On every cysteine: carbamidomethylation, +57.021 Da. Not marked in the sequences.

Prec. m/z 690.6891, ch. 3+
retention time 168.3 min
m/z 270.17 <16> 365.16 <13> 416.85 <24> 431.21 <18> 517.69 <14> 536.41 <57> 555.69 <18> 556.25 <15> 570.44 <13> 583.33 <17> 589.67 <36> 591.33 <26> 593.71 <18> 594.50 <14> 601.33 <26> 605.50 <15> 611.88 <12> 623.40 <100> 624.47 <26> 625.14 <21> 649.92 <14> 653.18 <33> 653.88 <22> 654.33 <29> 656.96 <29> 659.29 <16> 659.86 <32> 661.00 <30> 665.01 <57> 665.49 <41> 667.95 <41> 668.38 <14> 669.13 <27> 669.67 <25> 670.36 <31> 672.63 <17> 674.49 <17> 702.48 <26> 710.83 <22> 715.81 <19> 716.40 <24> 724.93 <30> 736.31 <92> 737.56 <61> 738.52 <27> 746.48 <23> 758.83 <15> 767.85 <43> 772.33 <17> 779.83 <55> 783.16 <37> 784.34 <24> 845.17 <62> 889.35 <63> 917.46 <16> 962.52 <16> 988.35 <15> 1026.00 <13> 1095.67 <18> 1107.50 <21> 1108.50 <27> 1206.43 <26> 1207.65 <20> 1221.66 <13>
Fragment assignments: 623.40 y6, 736.31 y7, 889.35 b16 2+, 536.41 y5, 767.85 b13 2+, 667.95 b11 2+, 601.33 b5, 624.47 y6 isotope, 1107.50 b9, 583.33 b5-H2O, 962.52 b17 2+, 1221.66 b10, 365.16 y3
Interpretation: VKLFLCCADNLISGNAFK (99%)
Modifications: only the fixed ones
Elemental formula: C92H148N24O26S2
Error: +0.8 ppm
Share of listed intensity explained: 29%
Protein's organism: Escherichia coli
Order taken from the database: V1-L5, C6-D9, G14-N15

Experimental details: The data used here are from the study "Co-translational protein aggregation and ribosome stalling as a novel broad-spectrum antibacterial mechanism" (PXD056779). Species sampled: Escherichia coli. Experimental condition: material: cells. Proteins were digested with trypsin. The peptides were measured on LTQ Orbitrap Elite. Expect fragment mass errors of up to 0.5 m/z.